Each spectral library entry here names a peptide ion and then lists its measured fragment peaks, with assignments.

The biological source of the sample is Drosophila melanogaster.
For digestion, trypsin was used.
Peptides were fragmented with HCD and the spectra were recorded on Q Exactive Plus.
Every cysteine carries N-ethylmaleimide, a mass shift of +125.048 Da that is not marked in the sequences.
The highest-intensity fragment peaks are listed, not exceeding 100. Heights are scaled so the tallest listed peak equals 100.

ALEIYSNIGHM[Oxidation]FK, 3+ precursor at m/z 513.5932
110.072 7 imm. H
120.081 13 imm. F
129.066 2
129.102 6 y1-H2O
130.065 1
130.086 3 y1-NH3
136.076 39 imm. Y
147.113 6 y1
157.134 100 a2
157.139 1
157.141 1
175.119 3
185.129 45 b2
185.137 2
189.087 1
197.129 10
202.083 4 internal SN
212.103 2
215.139 28 internal LE-CO
223.108 3 internal YS-CO
225.124 4 internal LE-H2O
228.134 1 internal NI
229.130 1
233.165 7
235.108 2
243.134 19 internal LE
249.160 9
251.103 4 internal YS
261.160 2
276.134 2
277.155 2 y2-NH3
286.176 2 a3
294.181 4 y2
314.171 8 b3
342.122 2 internal GHM[Oxidation]
344.157 1
347.136 2 internal YSN-H2O
365.146 3 internal YSN
371.513 1
374.695 3 y6²⁺
377.218 2 y3-CH4SO
383.705 2
388.187 4 internal EIY-H2O
397.254 1
406.198 2 internal EIY
420.548 2
431.716 4 y7²⁺
441.216 6 y3
443.232 2 y8-CH4SO²⁺
450.235 2
457.208 1
460.218 2
467.750 4
475.233 15 y8²⁺
478.230 2 internal IYSN
481.217 1
503.271 2
503.771 3
505.276 5
524.765 4 y9-CH4SO²⁺
547.761 5 y9-H2O²⁺
548.256 4 y9-NH3²⁺
556.764 24 y9²⁺
566.292 2
571.299 7 y5-CH4SO
575.297 4
578.276 5 y4
581.308 3 y10-CH4SO²⁺
604.798 2 y10-NH3²⁺
613.307 11 y10²⁺
629.344 2
630.319 4
630.814 6
635.297 22 y5
636.821 4
645.826 1 y11-CH4SO²⁺
652.344 2
659.817 2
660.313 2
668.820 11 y11-H2O²⁺
677.827 10 y11²⁺
684.384 2 y6-CH4SO
702.352 2
713.360 1
739.379 2
748.380 6 y6
766.406 1
782.743 1
798.428 4 y7-CH4SO
840.427 8
862.425 8 y7
885.456 7 y8-CH4SO
934.492 5
949.456 13 y8
1043.458 1
1048.519 5 y9-CH4SO
1095.490 1 y9-NH3
1112.520 11 y9
1149.591 1
1474.678 1
How sure: 99%

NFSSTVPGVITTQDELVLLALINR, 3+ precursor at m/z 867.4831
199.180 3 internal LL-CO
213.160 4 internal VI
217.097 5 internal FS-H2O
226.155 4
227.175 4 internal LL
230.114 4 internal TQ
234.124 30 a2
235.108 3 internal FS
254.150 20 internal VPG
258.109 6
262.119 34 b2
272.135 7 y2-NH3
277.155 3
289.162 27 y2
297.156 3
331.141 5 b3-H2O
339.166 3
339.239 9
349.151 10 b3
357.177 8
361.187 4
367.234 15 internal PGVI
385.219 3 y3-NH3
402.246 43 y3
403.198 4
418.172 6 b4-H2O
431.193 4
436.182 3 b4
444.223 5
448.219 6
450.271 7
468.282 7 internal PGVIT
484.182 4
501.209 19
504.244 3
515.330 64 y4
519.220 21 b5-H2O
537.230 6 b5
551.319 4
555.255 4
565.241 4
569.332 5 internal PGVITT
573.267 6
575.228 3
582.267 6
583.250 11
586.367 100 y5
590.293 6
600.278 34
601.261 14
607.356 7
608.304 7 a6
618.288 50 b6-H2O
636.299 37 b6
670.304 4
679.378 3
688.315 6
697.388 8
699.451 82 y6
706.425 6
787.383 6
801.399 3
812.420 17
812.535 90 y7
845.416 4
869.488 5
871.428 6 b9-H2O
882.457 4
889.441 10 b9
895.456 3
900.466 7
911.603 49 y8
913.462 3
923.449 4
941.457 30
965.565 4
974.069 4 y18-H2O²⁺
983.072 54 y18²⁺
997.547 3
1002.522 7 b10
1013.548 3
1024.687 20 y9
1026.549 5
1032.610 3 y19²⁺
1036.528 5
1054.542 29
1135.595 4
1153.608 34
1153.731 13 y10
1225.604 5
1266.694 19
1268.760 27 y11
1379.783 12 y12-NH3
1396.818 14 y12
1450.815 7
1497.862 14 y13
1576.751 5 b15
1598.912 22 y14
1711.996 7 y15
1965.144 5 y18
How sure: 99%

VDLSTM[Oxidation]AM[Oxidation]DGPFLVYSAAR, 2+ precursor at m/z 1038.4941
147.113 5
167.082 5
175.119 41 y1
200.103 4
201.124 6 internal LS
211.144 5
212.103 5
215.103 8 b2
224.475 8
228.134 10
229.119 5 internal DL
244.166 4
246.156 16 y2
256.165 7
266.150 4
267.109 8
272.173 6
317.193 12 y3
325.188 4
328.188 9 b3
397.210 4 b4-H2O
400.182 4
404.226 53 y4
407.161 6 internal STM[Oxidation]A
414.270 4
567.247 7
567.289 100 y5
567.333 5
599.324 5
627.280 4
645.293 6 b6-H2O
663.302 7 b6
666.357 45 y6
698.316 4
702.381 6
716.333 4 b7-H2O
771.863 6 y14-H2O²⁺
777.160 9
779.440 28 y7
780.379 4
799.390 7 y15-CH4SO²⁺
817.379 5 b8-CH4SO
831.388 7 y15²⁺
831.890 9 y15²⁺ M+1
833.903 4
899.946 4
920.945 5
926.803 4
943.505 9
957.447 5
959.570 6
962.466 4
964.425 5
973.523 4
974.496 10
980.060 5
991.448 5
997.986 7
1006.491 13 precursor-CH4SO²⁺
1011.509 5
1020.496 12
1023.562 33 y9
1029.494 7 precursor-H2O²⁺
1032.505 5
1040.576 26
1041.559 10
1042.560 11
1045.541 10
1080.585 69 y10
1081.042 5
1100.677 4
1123.518 4
1156.591 5
1195.612 39 y11
1203.617 5
1213.582 5
1217.638 7
1244.642 5
1250.642 6
1253.632 4
1260.650 5
1274.614 5
1278.650 15 y12-CH4SO
1309.636 4
1315.675 6
1325.619 5 y12-NH3
1342.645 34 y12
1349.685 21 y13-CH4SO
1359.684 5
1362.699 14
1410.621 6 b13
1413.682 44 y13
1417.650 5
1432.728 6
1491.699 5 b14-H2O
1496.723 15 y14-CH4SO
1498.719 6
1528.895 4
1560.721 13 y14
1661.777 7 y15
How sure: 99%

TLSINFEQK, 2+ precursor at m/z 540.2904
76.749 1
84.045 1 imm. E-H2O
84.081 4 imm. K-NH3
86.097 27 imm. L/I
96.157 1
96.160 2
97.170 6
101.071 8 imm. Q
104.053 2
110.072 3
120.081 4 imm. F
127.089 1
129.103 5 y1-H2O
130.086 2 y1-NH3
136.076 5
139.129 1
143.118 9
147.113 4 y1
155.118 1
155.803 1
158.702 1
171.113 3
173.129 6 internal LS-CO
175.119 2
187.144 100 a2
201.124 15 internal LS
212.103 2
215.139 25 b2
226.551 1
229.119 1
233.091 1
240.134 1
250.119 3
257.162 2 y2-H2O
258.145 3 y2-NH3
262.118 3 internal NF
264.147 1
275.171 6 y2
284.160 4 b3-H2O
302.171 4 b3
311.122 1
315.166 3 internal SIN
386.204 2 y3-H2O
391.162 1 internal NFE
395.128 1
396.384 1
404.214 2 y3
414.581 1
416.222 2
425.227 13
431.732 2
432.233 4
442.243 1
455.212 1
462.235 1 internal SINF
531.285 4 precursor-H2O²⁺
551.283 5 y4
584.341 2
587.324 1
591.275 1
592.292 3
648.299 2 y5-NH3
663.331 3
665.325 11 y5
671.366 2
742.847 1
752.392 3
778.409 7 y6
833.441 1
836.462 2
849.443 3
862.464 2
865.442 49 y7
869.173 1
900.358 1
973.521 1
980.844 1
How sure: 99%

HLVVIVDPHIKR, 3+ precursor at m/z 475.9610
101.071 1
102.055 2
110.072 26 imm. H
120.081 5
128.107 3
129.102 8
130.087 2
136.076 9
138.066 1
143.118 1
147.113 4
155.082 1
157.134 3
159.076 1
166.061 5
171.149 3 internal VV-CO
173.129 6
175.119 11 y1
185.165 6 internal LV-CO
187.144 1
197.128 1
199.144 5 internal VV
199.181 2
201.124 2
213.160 5 internal LV
215.139 1
223.155 13 a2
224.101 1
227.176 2
233.165 2
235.119 11 internal PH
237.124 1
237.135 2
244.165 1
251.150 22 b2
262.140 3
273.135 2
277.182 20 y4²⁺
301.129 2
303.214 3 y2
310.659 4
312.228 3 internal LVV
316.704 2
325.709 100 y5²⁺
328.186 2 internal IVD
330.112 5
332.208 6 b3-H2O
338.183 2
348.203 1 internal PHI
350.219 9 b3
357.220 1
375.223 3
383.222 1 y6²⁺
386.233 1
390.195 3
416.298 11 y3
421.292 1 a4
428.538 2
429.518 2
432.756 1 y7²⁺
433.753 3
441.708 3
449.287 13 b4
463.301 1
466.266 2
466.880 1
488.309 2
489.299 3 y8²⁺
505.756 1
505.792 1 b9²⁺
513.990 1
518.492 1
518.744 1
518.995 2
534.377 1 a5
538.833 3 y9²⁺
553.356 9 y4
562.371 9 b5
584.788 5
588.365 5 y10²⁺
601.392 2
608.317 1
633.296 1
642.303 3
644.909 2 y11²⁺
650.410 12 y5
660.349 1
661.441 2 b6
691.308 2
699.817 5
744.890 1
756.356 1
765.436 3 y6
776.467 14 b7
864.504 3 y7
977.589 3 y8
How sure: 99%

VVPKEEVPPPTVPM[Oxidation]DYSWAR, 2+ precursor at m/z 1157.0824
163.191 1
163.303 1
170.294 2
170.302 5
170.405 1
170.414 4
170.525 1
171.149 1 a2
175.119 1 y1
199.144 1 b2
226.155 13 internal PK
296.160 1 internal PPT
337.187 2 internal PKE-H2O
355.198 4 internal PKE
358.160 2 internal EEV
415.183 1
420.224 2
436.255 2
454.266 2 internal VPKE
484.241 8 internal PKEE
486.257 3 internal KEEV
492.281 1 internal PPPTV
514.251 4
519.293 1
535.323 1 b5-H2O
553.335 3 b5
555.314 9
565.298 4
583.309 84 internal PKEEV
610.853 4
647.351 2
654.384 1 a6
664.370 2 b6-H2O
680.361 6 internal PKEEVP
682.329 5 y5
682.378 12 b6
697.909 2
718.337 1 y12²⁺
734.865 3 y13-CH4SO²⁺
736.422 1
753.450 5 a7
758.431 14
763.437 1 b7-H2O
766.863 12 y13²⁺
775.409 5
781.445 37 b7
827.499 2
851.399 1
878.499 4 b8
948.514 1
968.499 1
977.449 2 y8-CH4SO
996.548 1
1026.015 4 y18-CH4SO²⁺
1041.446 7 y8
1058.014 14 y18²⁺
1074.585 2
1125.084 4 precursor-CH4SO²⁺
1128.601 1
1143.578 2
1144.581 2
1145.643 2
1148.083 1 precursor-H2O²⁺
1161.591 9
1220.695 5
1272.720 2 b12
1274.614 2 y11-CH4SO
1338.610 3 y11
1371.667 3 y12-CH4SO
1402.702 1
1403.704 2
1418.802 2
1435.667 9 y12
1450.715 1
1468.531 1
1468.723 32 y13-CH4SO
1468.915 1
1514.718 1 y13-H2O
1515.693 1 y13-NH3
1515.857 9
1517.701 1
1532.721 100 y13
1567.802 2
1576.838 1
1631.795 5 y14
1696.833 1 y15-CH4SO
1760.827 2 y15
1889.881 3 y16
1936.005 2
How sure: 99%